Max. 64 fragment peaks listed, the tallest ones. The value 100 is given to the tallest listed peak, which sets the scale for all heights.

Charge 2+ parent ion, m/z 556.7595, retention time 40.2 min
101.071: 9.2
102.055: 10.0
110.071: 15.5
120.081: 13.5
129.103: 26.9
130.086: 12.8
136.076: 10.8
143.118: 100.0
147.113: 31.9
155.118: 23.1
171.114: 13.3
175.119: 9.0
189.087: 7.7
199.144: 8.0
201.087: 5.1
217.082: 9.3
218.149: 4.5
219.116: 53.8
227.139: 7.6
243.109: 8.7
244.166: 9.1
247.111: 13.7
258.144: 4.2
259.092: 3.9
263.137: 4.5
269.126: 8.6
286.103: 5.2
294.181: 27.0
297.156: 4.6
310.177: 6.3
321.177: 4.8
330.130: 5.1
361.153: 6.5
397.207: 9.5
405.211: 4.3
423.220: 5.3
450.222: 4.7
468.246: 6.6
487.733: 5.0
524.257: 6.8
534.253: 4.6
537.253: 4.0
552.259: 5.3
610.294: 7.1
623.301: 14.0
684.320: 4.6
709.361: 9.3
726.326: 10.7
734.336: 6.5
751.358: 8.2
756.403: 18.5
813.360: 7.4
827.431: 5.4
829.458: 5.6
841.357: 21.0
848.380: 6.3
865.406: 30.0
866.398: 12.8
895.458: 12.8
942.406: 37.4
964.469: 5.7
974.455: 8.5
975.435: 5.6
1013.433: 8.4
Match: no reliable match
Measured neutral mass: 1111.504 Da

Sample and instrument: Digest: trypsin. Frag. method: HCD.